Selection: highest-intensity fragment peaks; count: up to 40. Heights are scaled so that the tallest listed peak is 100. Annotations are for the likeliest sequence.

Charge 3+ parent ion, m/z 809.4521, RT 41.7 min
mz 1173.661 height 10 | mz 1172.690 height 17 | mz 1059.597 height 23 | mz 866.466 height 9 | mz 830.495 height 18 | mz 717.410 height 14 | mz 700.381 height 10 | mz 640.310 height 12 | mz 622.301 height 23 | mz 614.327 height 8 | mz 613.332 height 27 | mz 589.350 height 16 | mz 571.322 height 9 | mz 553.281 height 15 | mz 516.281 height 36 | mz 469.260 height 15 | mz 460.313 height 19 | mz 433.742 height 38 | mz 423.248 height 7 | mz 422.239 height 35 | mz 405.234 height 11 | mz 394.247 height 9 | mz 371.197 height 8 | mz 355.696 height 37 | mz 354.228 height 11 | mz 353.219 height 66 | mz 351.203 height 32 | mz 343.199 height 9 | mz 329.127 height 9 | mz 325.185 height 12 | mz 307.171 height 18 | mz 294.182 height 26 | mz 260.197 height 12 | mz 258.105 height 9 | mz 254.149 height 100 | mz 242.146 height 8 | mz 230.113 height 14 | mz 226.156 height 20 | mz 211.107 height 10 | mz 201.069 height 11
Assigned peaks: 260.197 (y2 +LK), 460.313 (y4 +SL), 589.350 (y5 +E), 717.410 (y6 +Q), 830.495 (y7 +L), 1059.597 (y9 +TQ), 1172.690 (y10 +L), 254.149 (b2 +(+26.02)-VQ), 353.219 (b3 +V), 516.281 (b4 +Y), 613.332 (b5 +P), 866.466 (b8 +PVG), 700.381 (y6-NH3), 226.156 (a2), 230.113 (internal TQ), 294.182 (internal PPV), 325.185 (internal PVGA), 343.199 (internal LTQ), 351.203 (internal PPVG), 422.239 (internal PPVGA), 553.281 (internal PPVGAM)
Top candidate: (+26.02)-VQVYPPVGAMSVLTQLQESLLK (prob. 90%)
Error: +2.2 ppm
Bond coverage: 12 of 21
Protein match: S-arrestin (Sag, P20443)
Residues: 89-110
Protein's organism: Mus musculus
Neutral mass: 2425.334 Da
Order not shown by the fragments: V1-Q2, P6-G8, A9-V12, T14-Q15, S19-L20, L21-K22

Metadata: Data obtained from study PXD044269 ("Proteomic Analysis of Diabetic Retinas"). The sample is from Mus musculus. Conditions of this sample: strain: C57BL/6J; material: retina; extract: global proteome (no glycan enrichment). The peptides result from digestion with trypsin. Which instrument and fragmentation? LTQ Orbitrap Velos and HCD.